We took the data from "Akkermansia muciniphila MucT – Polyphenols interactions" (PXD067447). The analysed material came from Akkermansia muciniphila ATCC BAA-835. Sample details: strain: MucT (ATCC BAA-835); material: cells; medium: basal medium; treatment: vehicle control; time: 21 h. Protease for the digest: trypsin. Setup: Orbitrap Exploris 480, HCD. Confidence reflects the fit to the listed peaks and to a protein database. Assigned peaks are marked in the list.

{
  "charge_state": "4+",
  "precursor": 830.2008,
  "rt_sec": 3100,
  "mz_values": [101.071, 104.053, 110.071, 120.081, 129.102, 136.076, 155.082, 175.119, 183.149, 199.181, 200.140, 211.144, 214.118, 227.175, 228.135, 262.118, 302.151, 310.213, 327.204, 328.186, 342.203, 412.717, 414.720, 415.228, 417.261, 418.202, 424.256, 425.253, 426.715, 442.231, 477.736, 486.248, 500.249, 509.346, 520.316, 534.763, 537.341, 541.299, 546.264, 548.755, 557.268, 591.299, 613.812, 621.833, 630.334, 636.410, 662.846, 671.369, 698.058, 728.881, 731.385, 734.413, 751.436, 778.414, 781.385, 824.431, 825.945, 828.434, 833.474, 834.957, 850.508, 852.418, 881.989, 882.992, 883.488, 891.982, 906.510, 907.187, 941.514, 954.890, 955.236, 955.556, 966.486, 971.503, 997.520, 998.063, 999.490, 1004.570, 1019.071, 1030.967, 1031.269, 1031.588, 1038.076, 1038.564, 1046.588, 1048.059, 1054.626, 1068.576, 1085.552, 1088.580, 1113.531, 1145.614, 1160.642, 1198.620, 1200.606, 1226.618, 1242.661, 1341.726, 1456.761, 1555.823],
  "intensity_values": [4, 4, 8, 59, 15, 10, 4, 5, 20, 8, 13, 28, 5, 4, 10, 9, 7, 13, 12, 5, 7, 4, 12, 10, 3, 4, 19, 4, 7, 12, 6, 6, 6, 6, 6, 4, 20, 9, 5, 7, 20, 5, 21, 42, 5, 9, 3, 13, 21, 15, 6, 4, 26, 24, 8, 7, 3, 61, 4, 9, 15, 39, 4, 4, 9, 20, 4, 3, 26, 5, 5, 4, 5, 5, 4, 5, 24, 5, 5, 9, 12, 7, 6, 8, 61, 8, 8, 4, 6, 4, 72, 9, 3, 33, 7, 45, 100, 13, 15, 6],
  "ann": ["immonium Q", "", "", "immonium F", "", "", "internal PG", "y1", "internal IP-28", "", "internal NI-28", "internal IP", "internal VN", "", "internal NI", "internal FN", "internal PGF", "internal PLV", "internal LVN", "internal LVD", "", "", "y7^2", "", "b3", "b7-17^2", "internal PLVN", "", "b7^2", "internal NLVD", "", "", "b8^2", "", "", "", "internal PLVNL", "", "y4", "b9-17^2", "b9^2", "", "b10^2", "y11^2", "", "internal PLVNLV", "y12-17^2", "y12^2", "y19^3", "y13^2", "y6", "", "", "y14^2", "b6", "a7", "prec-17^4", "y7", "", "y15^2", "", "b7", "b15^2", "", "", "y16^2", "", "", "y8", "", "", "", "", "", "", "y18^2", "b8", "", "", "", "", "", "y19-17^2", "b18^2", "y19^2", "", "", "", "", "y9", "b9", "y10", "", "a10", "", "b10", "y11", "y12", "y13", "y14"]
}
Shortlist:
- FIRFCNAFNIPLVNLVDVPGFLPGKNQER [99%]
Calculated mass: 3316.7543 Da; Precursor error: +6.0 ppm; Bond coverage: 20 of 28; From protein: Carboxyl transferase (Amuc_0201, B2UM96); Location: 348-376; Neutral mass: 3316.774 Da; Residues the ladder does not order: F1-R3, F4-N6, L12-V13, G24-K25, N26-E28